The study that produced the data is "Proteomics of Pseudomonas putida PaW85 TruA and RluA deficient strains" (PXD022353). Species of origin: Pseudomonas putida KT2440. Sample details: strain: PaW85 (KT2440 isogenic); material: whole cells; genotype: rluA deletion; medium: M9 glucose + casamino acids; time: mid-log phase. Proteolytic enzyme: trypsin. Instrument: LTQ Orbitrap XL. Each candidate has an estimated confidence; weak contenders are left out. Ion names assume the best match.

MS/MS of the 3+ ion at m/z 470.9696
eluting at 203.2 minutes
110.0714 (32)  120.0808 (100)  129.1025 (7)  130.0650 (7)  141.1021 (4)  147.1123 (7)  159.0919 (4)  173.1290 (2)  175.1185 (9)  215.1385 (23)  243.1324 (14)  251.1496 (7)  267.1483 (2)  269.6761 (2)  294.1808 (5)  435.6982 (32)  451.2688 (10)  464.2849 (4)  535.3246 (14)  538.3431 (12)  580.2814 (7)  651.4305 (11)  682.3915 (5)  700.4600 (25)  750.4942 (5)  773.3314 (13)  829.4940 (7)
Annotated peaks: {"immonium H": 110.07, "y1": 175.12, "y4(2+)": 269.68, "b4": 451.27, "y4": 538.34, "y5": 651.43, "y6": 750.49}
Leading candidate: HSLLPIVLHLLR, probability 90%
Modified residues: none; Molecular formula: C67H115N19O14; Mass error: -0.1 ppm; Explained intensity: 22%; Bond coverage: 5 of 11; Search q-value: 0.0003; Taxon: Pseudomonas putida; Order taken from the database: H1-L4, P5-I6, H9-L11